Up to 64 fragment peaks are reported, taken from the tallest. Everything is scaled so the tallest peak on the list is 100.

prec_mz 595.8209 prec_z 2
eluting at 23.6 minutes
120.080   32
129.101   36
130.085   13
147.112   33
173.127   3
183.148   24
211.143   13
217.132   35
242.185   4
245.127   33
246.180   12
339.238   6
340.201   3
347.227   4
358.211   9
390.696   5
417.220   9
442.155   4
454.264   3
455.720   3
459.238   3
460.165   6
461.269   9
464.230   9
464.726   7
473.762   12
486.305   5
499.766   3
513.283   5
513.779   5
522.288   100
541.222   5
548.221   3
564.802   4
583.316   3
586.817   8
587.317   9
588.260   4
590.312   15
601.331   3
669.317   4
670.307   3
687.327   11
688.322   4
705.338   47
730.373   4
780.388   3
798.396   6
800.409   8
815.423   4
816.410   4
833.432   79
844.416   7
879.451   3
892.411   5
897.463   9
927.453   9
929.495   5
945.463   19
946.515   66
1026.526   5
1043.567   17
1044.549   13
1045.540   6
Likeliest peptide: FPLKDENTVK (confidence 99%)
Chemical formula: C54H87N13O17
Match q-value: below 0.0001
Protein's organism: Flavobacterium johnsoniae
Order not fixed by the main ion series: none
Identified fragments: imm(F) (120.08); y1-H2O (129.10); y1-NH3 (130.09); y1 (147.11); int(PL-CO) (183.15); int(PL) (211.14); a2 (217.13); int(LK) (242.19); b2 (245.13); y2 (246.18); int(PLK) (339.24); b3-H2O (340.20); y3 (347.23); b3 (358.21); y7^2 (417.22); int(PLKD) (454.26); int(DENT) (460.17); y4 (461.27); b8-H2O^2 (464.23); b8-NH3^2 (464.73); y8^2 (473.76); b4 (486.31); y9-H2O^2 (513.28); y9-NH3^2 (513.78); y9^2 (522.29); b5-H2O (583.32); precursor-H2O^2 (586.82); precursor-H2O^2 isotope (587.32); y5 (590.31); b5 (601.33); y6-H2O (687.33); y6 (705.34); b6 (730.37); y7-H2O (815.42); y7-NH3 (816.41); y7 (833.43); b7 (844.42); b8-H2O (927.45); y8-NH3 (929.50); b8 (945.46); y8 (946.52); b9-H2O (1026.53); y9 (1043.57)

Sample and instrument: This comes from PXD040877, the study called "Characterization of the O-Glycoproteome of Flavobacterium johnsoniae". This one is from Flavobacterium johnsoniae UW101. Conditions of this sample: strain: UW101; material: soluble fraction; extract: SDS-PAGE gel bands, trypsin digest. Enzyme used for proteolysis: trypsin. Which instrument? Orbitrap Fusion Lumos.